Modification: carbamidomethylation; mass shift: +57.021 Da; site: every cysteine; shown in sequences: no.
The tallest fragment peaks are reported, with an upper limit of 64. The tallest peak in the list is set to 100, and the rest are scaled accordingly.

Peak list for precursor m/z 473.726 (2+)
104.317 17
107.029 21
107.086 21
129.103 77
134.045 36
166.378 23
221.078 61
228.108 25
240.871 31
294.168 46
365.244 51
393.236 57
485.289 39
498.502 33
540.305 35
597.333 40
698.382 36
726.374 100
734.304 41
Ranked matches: {"RHVFGESD": 0.99}
Mods: none
Elemental formula: C40H59N13O14
Intensity explained: 54%
Bonds covered: 6 of 7
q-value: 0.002
Source protein: Triosephosphate isomerase (TPI1, P60174)
Residues whose order the peaks leave open: R1-H2
Annotated peaks:
| m/z | ion |
|---|---|
| 726.374 | b6 |
| 221.078 | y2 |
| 393.236 | b3 |
| 365.244 | a3 |
| 294.168 | b2 |
| 597.333 | b5 |
| 134.045 | y1 |
| 540.305 | b4 |

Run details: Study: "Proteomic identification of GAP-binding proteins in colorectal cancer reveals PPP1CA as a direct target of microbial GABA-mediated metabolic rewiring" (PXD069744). Sample species: Homo sapiens. Peptides were generated by digestion with trypsin. Instrument used: Orbitrap Fusion Lumos. Fragmentation used: HCD.